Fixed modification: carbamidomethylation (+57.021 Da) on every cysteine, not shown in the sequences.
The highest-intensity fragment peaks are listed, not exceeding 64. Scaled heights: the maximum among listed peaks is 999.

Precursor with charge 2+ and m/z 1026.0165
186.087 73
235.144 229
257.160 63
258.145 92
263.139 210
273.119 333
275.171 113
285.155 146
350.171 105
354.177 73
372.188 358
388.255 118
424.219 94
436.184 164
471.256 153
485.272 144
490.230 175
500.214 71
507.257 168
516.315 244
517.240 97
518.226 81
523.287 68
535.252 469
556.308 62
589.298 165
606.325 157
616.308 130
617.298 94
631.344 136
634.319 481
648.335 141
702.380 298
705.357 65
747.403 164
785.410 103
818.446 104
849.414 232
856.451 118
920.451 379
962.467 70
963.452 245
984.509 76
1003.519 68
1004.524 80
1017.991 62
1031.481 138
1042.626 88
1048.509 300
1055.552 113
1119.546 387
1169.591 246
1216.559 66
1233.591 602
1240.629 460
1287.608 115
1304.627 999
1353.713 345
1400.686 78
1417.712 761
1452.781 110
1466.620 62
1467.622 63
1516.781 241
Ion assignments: y2 +QK (275.171), y3 +L (388.255), y4 +Q (516.315), y5 +D (631.344), y6 +A (702.380), y7 +M(ox) (849.414), y8 +A (920.451), y9 +Q (1048.509), y10 +A (1119.546), y11 +N (1233.591), y11^2 (617.298), y12 +A (1304.627), y13 +I (1417.712), y14 +V (1516.781), b2 +VY (263.139), b3 +S (350.171), b5 +GQ (535.252), b6 +V (634.319), b7 +I (747.403), b8 +A (818.446), b10 +NA (1003.519), y2-H2O (257.160), y2-NH3 (258.145), y7-CH4SO (785.410), y8-CH4SO (856.451), y9-CH4SO (984.509), y9-NH3 (1031.481), y10-CH4SO (1055.552), y11-CH4SO (1169.591), y11-NH3 (1216.559), y12-CH4SO (1240.629), y12-NH3 (1287.608), y13-CH4SO (1353.713), y13-NH3 (1400.686), y14-CH4SO (1452.781), b5-H2O (517.240), b5-NH3 (518.226), b6-H2O (616.308), a2 (235.144), a5 (507.257), a6 (606.325), int GQ (186.087), int SGQ (273.119), int GQV (285.155), int SGQV (372.188), int YSGQ (436.184), b10+i (1004.524)
Potential peptides:
1. VYSGQVIANAQAM(ox)ADQLQK [99%]
Modified residues: oxidation on M13
Elemental formula: C87H143N25O30S
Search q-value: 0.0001
Protein: Serine hydroxymethyltransferase (glyA, P77962)
Measured neutral mass: 2050.018 Da

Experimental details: Sample from Synechocystis sp. PCC 6803 substr. GT-I. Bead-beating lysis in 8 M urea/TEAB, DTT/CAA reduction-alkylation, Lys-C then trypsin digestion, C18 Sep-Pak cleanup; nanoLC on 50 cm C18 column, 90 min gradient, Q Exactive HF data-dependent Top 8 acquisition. Cleavage enzyme: trypsin. Spectra were recorded on Q Exactive HF using HCD fragmentation.